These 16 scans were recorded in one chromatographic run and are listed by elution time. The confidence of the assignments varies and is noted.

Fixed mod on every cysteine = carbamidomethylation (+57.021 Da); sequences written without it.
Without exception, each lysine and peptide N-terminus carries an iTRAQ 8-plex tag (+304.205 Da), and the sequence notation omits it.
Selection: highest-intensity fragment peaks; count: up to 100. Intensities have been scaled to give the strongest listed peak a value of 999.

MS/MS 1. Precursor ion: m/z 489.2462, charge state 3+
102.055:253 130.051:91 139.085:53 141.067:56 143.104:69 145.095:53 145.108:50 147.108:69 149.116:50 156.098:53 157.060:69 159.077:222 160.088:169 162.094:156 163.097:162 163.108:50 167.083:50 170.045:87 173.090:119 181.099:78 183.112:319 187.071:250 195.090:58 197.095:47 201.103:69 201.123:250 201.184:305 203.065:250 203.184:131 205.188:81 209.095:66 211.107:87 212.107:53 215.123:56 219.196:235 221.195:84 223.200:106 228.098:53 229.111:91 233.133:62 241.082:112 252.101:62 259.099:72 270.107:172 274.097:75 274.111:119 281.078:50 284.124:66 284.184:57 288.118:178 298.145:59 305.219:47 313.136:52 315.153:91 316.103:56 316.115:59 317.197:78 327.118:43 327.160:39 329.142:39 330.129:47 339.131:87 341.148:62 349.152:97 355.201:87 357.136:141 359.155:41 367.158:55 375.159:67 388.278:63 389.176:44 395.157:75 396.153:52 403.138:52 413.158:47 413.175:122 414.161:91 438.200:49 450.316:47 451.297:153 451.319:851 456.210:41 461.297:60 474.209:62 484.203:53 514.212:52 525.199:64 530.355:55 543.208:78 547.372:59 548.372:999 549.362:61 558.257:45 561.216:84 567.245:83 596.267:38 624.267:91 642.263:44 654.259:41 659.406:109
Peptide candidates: not identified

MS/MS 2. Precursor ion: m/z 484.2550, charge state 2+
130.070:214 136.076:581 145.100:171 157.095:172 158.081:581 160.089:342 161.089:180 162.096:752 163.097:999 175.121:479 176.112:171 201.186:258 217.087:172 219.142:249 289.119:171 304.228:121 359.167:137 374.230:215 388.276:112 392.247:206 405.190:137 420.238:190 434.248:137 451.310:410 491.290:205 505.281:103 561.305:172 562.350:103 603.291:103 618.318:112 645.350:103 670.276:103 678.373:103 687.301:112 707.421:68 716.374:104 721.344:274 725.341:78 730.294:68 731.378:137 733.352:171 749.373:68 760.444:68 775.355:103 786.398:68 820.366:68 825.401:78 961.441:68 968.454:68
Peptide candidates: no peptide assigned

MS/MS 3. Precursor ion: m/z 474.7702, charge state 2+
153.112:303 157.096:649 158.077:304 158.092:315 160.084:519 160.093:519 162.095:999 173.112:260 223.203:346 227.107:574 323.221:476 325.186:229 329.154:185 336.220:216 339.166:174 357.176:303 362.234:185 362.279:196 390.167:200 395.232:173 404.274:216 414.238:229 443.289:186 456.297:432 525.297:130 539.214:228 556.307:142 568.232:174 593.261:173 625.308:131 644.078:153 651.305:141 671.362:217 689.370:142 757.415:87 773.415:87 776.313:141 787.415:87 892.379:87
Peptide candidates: unidentified

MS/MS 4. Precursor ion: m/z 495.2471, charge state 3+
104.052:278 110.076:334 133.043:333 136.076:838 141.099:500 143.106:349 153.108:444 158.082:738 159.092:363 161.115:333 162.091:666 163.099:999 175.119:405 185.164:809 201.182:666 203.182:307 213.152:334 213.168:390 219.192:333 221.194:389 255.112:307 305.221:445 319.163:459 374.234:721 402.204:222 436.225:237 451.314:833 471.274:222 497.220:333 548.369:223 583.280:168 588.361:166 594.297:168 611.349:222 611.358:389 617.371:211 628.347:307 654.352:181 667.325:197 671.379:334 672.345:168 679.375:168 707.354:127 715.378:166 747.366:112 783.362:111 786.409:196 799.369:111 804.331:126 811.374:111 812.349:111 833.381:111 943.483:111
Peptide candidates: no confident match

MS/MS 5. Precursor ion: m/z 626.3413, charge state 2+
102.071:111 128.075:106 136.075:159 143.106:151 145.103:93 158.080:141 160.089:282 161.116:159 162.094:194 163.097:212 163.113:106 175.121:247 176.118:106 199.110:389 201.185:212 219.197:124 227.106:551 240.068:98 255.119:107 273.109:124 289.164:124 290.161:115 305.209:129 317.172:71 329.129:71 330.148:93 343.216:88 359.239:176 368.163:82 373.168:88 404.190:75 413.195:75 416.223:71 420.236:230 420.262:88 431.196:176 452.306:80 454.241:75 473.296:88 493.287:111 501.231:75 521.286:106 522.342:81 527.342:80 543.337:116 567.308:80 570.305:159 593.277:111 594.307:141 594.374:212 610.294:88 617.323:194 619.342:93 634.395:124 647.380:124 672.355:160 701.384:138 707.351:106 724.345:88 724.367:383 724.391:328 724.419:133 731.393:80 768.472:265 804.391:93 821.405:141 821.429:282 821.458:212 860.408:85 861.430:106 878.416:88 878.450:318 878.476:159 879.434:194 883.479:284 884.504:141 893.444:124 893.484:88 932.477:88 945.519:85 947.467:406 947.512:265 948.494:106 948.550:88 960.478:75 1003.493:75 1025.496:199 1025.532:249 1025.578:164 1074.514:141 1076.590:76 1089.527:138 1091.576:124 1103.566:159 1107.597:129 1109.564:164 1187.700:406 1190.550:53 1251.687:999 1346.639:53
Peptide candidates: no confident match

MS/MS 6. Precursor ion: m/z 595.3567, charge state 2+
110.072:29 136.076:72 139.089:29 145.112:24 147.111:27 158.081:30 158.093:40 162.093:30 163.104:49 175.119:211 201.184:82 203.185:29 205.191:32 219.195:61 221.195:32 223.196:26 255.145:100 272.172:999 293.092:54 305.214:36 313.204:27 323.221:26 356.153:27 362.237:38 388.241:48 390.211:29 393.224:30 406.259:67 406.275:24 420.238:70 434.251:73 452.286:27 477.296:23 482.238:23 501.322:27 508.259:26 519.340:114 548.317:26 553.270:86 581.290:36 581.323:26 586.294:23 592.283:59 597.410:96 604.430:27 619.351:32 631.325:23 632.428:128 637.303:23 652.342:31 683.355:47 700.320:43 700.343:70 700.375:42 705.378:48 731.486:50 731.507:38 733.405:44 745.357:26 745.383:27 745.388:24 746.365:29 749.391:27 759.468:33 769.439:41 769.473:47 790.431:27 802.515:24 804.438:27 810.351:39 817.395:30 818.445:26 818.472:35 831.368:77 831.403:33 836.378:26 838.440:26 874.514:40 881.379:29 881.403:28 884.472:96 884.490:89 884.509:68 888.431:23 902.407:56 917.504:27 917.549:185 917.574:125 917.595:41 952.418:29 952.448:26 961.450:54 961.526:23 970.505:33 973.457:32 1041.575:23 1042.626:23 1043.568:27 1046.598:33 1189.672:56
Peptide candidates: unidentified

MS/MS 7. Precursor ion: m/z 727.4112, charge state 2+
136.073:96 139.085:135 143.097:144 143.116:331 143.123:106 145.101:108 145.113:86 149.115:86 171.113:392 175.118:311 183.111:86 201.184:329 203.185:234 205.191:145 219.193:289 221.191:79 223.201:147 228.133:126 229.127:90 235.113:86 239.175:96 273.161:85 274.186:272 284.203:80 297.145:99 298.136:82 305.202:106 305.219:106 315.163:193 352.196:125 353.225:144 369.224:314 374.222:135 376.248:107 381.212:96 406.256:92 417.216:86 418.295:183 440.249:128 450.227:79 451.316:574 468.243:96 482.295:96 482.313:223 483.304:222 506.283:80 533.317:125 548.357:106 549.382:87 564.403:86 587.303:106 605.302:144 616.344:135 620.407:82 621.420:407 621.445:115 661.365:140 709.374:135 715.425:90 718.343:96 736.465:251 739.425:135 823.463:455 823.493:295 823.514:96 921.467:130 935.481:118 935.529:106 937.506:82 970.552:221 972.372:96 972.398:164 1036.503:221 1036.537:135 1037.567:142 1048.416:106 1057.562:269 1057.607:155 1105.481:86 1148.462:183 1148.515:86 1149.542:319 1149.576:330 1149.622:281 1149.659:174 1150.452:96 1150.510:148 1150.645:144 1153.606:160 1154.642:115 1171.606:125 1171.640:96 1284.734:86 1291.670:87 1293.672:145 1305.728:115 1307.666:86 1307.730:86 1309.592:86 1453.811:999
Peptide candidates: {"ITGYVIEAQR": "very low, 25%", "LDQLQYDVR": "very low, 15%"}
Fragment assignments (first sequence):
y1 175.118
y5 616.344
y8 935.481
y8(2+) 468.243
y9 1036.537
b1 418.295
b4 739.425
a3 548.357
immonium Y 136.073

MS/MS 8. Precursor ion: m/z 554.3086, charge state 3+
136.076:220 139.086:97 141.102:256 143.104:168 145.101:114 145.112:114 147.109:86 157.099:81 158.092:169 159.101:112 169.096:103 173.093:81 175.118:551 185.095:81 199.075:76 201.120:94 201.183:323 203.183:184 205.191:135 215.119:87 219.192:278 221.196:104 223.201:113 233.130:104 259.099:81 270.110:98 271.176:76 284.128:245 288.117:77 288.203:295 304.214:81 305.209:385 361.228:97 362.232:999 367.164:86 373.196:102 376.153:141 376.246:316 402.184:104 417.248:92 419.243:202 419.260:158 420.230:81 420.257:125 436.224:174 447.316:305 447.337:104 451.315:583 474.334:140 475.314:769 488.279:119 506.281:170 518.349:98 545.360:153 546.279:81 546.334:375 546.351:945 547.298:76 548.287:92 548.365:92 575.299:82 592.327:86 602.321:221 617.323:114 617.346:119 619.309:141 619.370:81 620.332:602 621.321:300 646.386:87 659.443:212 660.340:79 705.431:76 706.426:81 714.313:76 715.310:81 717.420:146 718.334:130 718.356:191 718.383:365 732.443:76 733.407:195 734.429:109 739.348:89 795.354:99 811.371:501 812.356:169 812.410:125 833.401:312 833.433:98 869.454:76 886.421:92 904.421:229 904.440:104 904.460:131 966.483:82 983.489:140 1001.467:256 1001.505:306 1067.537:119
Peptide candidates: no peptide assigned

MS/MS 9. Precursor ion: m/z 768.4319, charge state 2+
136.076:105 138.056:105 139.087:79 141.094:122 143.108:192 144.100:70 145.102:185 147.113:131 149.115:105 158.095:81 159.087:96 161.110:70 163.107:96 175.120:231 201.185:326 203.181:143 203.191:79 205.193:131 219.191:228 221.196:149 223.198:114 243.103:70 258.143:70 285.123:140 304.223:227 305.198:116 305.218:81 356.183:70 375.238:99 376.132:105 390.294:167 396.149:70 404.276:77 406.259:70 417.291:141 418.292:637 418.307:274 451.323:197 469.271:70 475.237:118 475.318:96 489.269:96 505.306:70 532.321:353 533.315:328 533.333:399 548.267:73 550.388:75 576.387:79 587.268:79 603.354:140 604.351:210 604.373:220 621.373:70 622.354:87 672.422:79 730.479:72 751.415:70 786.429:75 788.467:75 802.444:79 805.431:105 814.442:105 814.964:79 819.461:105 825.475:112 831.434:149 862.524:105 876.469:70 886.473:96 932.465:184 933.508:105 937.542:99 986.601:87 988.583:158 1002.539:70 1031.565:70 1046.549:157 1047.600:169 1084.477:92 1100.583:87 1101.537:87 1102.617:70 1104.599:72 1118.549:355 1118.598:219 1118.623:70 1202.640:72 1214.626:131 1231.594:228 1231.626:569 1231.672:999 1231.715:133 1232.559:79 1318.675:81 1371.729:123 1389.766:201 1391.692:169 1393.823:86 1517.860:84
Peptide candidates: {"LWTGGLDNTVR": "moderate, 80%"}
Fragment assignments:
y1 175.120
y3 375.238
y4 489.269
y8 831.434
y9 932.465
y10 1118.549
b1 418.292
b2 604.373
b5 819.461
y1-NH3 158.095
y5-NH3 587.268
y10-NH3 1101.537
a1 390.294
a2 576.387

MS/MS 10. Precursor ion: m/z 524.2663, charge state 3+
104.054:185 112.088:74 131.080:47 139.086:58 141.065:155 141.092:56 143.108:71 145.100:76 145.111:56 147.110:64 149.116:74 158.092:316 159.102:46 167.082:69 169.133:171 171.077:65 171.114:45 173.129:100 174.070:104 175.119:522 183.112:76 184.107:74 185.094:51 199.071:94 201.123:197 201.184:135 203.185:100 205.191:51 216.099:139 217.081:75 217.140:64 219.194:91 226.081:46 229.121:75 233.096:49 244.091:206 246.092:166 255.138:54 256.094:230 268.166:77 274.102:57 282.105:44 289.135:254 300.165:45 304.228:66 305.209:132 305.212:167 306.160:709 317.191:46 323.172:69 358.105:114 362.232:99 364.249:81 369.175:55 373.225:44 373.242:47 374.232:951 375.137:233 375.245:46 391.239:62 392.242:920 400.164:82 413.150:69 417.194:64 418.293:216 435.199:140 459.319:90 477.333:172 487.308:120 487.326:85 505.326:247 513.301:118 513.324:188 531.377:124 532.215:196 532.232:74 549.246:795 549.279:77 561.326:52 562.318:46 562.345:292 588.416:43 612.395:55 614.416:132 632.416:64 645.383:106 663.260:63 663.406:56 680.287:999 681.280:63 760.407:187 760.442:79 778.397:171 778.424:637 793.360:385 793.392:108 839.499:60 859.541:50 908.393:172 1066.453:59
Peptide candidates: {"SLGTDLMNEMR": "very high, 99%"}
PTMs: only the fixed ones | Elemental formula: C57[13C]7H111N18[15N]O22S2 | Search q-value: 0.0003
Fragment assignments:
y1 175.119
y2 306.160
y3 435.199
y4 549.246
y5 680.287
y6 793.360
y7 908.393
y9 1066.453
b1 392.242
b2 505.326
b3 562.345
b4 663.406
b5 778.424
y1-NH3 158.092
y2-NH3 289.135
y3-H2O 417.194
y4-NH3 532.215
y5-NH3 663.260
b2-H2O 487.326
b4-H2O 645.383
b5-H2O 760.407
a1 364.249
a2 477.333
int LG 171.114
int TD-H2O 199.071
int NE-CO 216.099
int TD 217.081
int NE-H2O 226.081
int NE 244.091
int GTD-H2O 256.094
int GTD 274.102
immonium M 104.054
immonium R-NH3 112.088
cleaved tag 305.212

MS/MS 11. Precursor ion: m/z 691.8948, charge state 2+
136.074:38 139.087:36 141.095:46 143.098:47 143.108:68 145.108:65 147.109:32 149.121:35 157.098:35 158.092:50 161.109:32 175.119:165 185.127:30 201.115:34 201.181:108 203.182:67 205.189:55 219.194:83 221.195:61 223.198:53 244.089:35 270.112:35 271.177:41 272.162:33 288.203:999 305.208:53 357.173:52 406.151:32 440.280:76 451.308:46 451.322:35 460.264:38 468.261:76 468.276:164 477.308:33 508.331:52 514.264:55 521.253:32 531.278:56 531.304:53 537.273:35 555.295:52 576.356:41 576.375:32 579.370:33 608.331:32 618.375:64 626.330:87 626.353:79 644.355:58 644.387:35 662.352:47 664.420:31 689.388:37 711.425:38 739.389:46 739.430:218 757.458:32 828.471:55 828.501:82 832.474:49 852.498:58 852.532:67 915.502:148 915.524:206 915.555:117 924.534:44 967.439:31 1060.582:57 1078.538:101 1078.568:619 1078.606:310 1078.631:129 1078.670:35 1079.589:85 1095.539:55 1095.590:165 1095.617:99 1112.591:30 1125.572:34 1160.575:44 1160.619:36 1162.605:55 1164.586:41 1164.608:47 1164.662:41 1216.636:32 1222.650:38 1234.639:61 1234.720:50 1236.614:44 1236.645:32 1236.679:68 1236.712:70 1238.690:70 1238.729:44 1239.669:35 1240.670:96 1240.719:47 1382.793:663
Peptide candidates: {"YSALLAGDLR": "high, 90%"}
PTMs: only the fixed ones | Elemental formula: C55[13C]7H103N16[15N]O18 | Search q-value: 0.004
Fragment assignments:
y1 175.119
y2 288.203
y5 531.278
y7 757.458
y8 828.501
y9 915.524
b1 468.276
b3 626.353
b4 739.430
b5 852.498
b8 1095.590
y1-NH3 158.092
y2-NH3 271.177
y5-NH3 514.264
b3-H2O 608.331
a1 440.280
p 1382.793
int SAL 272.162
immonium Y 136.074

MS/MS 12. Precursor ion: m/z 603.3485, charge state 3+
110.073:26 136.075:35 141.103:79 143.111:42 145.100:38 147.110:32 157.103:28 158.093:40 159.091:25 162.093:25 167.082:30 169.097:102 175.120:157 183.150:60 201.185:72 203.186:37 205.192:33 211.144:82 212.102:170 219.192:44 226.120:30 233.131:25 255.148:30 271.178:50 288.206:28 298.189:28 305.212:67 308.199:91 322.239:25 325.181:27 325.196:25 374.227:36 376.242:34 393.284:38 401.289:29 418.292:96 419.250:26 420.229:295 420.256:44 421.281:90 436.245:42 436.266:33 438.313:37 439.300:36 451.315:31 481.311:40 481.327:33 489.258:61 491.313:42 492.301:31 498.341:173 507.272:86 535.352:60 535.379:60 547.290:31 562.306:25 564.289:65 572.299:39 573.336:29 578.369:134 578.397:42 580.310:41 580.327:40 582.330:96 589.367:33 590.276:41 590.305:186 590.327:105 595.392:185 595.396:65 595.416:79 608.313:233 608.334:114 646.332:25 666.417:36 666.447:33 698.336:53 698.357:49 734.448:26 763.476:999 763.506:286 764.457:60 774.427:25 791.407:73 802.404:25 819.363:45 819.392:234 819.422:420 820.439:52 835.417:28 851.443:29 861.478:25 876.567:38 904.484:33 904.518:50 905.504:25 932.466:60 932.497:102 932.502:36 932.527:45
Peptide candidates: no confident match

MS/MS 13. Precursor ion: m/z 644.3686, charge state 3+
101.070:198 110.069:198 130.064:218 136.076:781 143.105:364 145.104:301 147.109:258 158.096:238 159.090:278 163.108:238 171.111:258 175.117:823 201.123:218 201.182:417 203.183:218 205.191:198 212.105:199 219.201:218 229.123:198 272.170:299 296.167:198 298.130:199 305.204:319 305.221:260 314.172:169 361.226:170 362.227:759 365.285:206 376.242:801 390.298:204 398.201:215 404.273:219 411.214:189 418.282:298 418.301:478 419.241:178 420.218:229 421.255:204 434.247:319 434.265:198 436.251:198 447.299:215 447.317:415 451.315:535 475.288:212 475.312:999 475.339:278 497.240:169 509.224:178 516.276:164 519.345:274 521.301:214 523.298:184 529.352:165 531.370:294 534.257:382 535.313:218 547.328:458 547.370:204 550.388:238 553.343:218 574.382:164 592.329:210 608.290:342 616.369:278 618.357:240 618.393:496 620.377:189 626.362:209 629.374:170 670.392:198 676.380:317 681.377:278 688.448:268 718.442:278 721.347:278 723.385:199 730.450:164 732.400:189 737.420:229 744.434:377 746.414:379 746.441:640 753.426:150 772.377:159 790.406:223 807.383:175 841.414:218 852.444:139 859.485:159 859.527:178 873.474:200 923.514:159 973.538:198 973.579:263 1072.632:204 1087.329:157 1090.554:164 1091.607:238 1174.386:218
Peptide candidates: {"ELAQLVTQQSGLIAR": "moderate, 75%"}
Fragment assignments:
y1 175.117
y5 529.352
y6 616.369
y7 744.434
y9 973.538
y10 1072.632
b1 434.247
b4 746.441
b5 859.527
a2 519.345
a4 718.442
immonium Q 101.070

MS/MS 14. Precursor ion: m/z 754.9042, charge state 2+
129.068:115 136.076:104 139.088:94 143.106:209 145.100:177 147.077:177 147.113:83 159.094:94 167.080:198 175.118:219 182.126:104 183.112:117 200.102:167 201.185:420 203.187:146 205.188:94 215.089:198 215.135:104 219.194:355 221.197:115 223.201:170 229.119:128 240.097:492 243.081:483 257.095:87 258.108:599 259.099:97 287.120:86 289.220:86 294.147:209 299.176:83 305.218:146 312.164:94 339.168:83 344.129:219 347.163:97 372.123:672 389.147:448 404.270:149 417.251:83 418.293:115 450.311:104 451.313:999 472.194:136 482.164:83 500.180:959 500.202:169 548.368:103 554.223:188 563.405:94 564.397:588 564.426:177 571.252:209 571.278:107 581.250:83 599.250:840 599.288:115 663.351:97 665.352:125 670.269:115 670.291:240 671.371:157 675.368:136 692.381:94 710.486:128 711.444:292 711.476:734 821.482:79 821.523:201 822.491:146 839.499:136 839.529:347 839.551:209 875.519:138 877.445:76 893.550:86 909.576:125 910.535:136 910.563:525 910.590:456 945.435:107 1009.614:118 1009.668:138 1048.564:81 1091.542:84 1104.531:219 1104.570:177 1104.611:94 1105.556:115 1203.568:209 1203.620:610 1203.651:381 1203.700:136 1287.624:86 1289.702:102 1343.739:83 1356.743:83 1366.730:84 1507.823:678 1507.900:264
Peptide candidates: not identified

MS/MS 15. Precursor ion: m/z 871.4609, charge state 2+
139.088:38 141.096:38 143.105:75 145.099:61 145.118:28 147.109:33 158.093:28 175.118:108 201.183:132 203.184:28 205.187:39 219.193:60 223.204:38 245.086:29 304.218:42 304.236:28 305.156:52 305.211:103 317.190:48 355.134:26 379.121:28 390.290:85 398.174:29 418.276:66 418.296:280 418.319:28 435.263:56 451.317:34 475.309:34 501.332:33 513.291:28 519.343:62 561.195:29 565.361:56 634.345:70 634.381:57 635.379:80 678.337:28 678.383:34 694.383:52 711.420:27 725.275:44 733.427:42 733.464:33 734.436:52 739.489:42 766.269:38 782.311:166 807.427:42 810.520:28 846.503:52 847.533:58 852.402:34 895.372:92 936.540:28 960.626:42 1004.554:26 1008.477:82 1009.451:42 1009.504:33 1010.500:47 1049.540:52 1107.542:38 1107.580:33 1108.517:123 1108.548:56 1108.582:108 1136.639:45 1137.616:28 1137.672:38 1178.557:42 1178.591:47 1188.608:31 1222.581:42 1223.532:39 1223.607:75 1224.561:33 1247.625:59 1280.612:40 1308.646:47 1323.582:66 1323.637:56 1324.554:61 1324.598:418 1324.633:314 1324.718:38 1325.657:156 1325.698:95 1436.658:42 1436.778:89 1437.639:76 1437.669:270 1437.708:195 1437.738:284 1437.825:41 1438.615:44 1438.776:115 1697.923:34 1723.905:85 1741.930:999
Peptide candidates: no confident match

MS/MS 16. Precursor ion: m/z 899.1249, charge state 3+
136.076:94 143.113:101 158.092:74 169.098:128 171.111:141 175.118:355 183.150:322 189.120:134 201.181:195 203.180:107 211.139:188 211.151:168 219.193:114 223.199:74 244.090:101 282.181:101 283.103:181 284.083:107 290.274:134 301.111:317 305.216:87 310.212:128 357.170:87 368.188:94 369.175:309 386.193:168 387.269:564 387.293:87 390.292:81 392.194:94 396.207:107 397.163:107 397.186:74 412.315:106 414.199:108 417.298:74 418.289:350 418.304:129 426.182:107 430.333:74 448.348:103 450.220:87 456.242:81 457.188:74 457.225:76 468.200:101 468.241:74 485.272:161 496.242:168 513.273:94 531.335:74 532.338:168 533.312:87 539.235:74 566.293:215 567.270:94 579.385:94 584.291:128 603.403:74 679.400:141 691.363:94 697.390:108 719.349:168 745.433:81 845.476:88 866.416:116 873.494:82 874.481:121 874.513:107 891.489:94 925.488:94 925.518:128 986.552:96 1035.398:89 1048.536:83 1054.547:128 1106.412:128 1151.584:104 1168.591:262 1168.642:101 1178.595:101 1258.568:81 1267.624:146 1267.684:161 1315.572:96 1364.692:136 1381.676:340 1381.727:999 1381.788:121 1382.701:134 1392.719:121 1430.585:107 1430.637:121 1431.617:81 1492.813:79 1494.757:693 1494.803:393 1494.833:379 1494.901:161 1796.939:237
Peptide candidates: unassigned

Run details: Taxonomy: Felis catus. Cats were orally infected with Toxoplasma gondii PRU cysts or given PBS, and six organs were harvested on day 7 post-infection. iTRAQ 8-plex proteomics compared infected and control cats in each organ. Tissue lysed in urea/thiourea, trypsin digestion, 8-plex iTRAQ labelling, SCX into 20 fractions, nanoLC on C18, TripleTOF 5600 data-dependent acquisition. Recorded for this sample: time: 7 days post-infection. enzyme=trypsin. MS instrument: TripleTOF 5600.